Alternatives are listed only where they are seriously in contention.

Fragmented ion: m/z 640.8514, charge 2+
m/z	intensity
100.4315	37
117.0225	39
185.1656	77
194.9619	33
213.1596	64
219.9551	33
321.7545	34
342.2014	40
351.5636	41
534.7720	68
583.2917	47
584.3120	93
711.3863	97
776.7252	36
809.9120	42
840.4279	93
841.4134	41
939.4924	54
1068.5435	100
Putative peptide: IVEVEKAHEAR
Conf.: 0.99
Alternative assignments: none found
PTMs: none | Molecular formula: C55H93N17O18 | Calculated mass: 1279.6884 Da | Backbone bonds with an ion: 6 of 10 | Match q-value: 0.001 | Organism: Eubacterium maltosivorans | Observed mass: 1279.688 Da | Peptide ends: one end was not made by the enzyme
Assignments: y5 (583.2917), y6 +K (711.3863), y7 +E (840.4279), y8 +V (939.4924), y9 +E (1068.5435), y9(2+) (534.7720), y10(2+) +V (584.3120), b2 +IV (213.1596), b3 +E (342.2014), a2 (185.1656)

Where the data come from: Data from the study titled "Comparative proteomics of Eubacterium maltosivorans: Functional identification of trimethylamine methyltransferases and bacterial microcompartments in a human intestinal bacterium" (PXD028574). Sample species: Eubacterium maltosivorans. Experimental condition: material: cells; medium: basal medium with 2.5 g/L peptone and 2.5 g/L yeast extract; time: late exponential phase. Enzymatic digestion was performed using trypsin. Instrument: Orbitrap Exploris 480, HCD.